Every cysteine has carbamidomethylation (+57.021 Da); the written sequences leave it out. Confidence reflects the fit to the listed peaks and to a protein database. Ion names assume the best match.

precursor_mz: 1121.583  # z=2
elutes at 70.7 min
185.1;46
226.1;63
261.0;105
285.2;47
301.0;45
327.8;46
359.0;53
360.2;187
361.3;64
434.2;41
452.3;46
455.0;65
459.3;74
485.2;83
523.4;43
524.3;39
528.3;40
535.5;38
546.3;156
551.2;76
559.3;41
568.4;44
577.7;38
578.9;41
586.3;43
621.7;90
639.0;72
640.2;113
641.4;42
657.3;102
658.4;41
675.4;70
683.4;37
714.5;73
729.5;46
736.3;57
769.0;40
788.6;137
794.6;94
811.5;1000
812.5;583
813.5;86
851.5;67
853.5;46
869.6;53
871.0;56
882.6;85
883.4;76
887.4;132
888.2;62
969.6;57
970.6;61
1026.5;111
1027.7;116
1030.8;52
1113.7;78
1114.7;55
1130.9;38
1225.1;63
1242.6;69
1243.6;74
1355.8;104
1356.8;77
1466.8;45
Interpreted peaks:
- 261.0: y2+ +NK
- 360.2: y3+ +V
- 459.3: y4+ +V
- 546.3: y5+ +S
- 714.5: y7+ +PA
- 811.5: y8+ +P
- 882.6: y9+ +A
- 969.6: y10+ +S
- 1026.5: y11+ +G
- 1113.7: y12+ +S
- 1242.6: y13+ +E
- 621.7: y13++
- 1355.8: y14+ +L
- 301.0: b3+ +DNA
- 675.4: b7+
- 788.6: b8+ +L
- 887.4: b9+ +V
- 528.3: y5-H2O+
- 794.6: y8-NH3+
- 485.2: b5-H2O+
- 586.3: b6-H2O+
- 657.3: b7-H2O+
- 869.6: b9-H2O+
- 361.3: y3+ iso1
- 812.5: y8+ iso1
- 888.2: b9+ iso1
- 1114.7: y12+ iso1
- 1356.8: y14+ iso1
Possible sequences:
1. DNATTTALVLESGSAPPASVVNK [0.99]
Mods: none
Cleavages seen: 15 of 22
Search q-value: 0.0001
Source protein: Methenyltetrahydromethanopterin cyclohydrolase (mch, A0A1P8QVI0)
Residues: 138-160
Protein's organism: Methylorubrum extorquens
Residues the ladder does not order: D1-A3, T4-A7, P17-A18, N22-K23

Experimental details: Origin (species): Methylorubrum extorquens PA1. Experimental condition: strain: PA1; material: bacterial cells. enzyme=trypsin. Instrument: Orbitrap Fusion (fragmentation by HCD). Fragment m/z values are accurate only to about 0.5.